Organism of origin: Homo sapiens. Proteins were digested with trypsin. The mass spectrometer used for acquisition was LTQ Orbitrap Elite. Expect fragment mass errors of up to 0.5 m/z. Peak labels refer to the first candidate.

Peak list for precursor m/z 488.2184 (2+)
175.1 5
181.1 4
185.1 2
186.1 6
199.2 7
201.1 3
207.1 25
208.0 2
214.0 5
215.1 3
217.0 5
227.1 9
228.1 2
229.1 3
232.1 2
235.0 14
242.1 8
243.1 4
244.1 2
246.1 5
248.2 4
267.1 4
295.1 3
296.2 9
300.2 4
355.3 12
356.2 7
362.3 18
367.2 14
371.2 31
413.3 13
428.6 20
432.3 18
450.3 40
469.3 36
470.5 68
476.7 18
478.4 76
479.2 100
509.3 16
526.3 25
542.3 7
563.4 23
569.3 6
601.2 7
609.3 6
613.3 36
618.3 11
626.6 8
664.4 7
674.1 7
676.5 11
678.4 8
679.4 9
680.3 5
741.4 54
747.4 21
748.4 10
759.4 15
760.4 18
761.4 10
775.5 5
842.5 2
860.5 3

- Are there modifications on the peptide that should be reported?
  Yes, this peptide carries a heavy SILAC label on R8.

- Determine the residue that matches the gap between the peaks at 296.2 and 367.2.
  Difference 71.0, in line with alanine (A) (residue mass 71.0).

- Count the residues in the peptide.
  Residue count: 8.

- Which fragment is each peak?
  {"p-H2O++": 479.2, "b4+": 478.4, "y6+": 741.4, "y5+": 613.3, "y6++": 371.2, "a2+": 207.1, "y3+": 367.2, "b2+": 235.0, "y2+": 296.2, "b5+": 609.3, "b2-H2O+": 217.0, "y1+": 181.1}

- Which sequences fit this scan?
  {"SFQDMADR[+6.0201]": "confident, 99%"}

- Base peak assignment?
  The peak at m/z 479.2 is p-H2O++: the whole peptide after loss of water.

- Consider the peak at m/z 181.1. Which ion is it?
  Peak m/z 181.1 -> y1+: the last residue (R), charge 1+.

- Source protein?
  Exocyst complex component 4 (EXOC4, Q96A65), residues 766 to 773.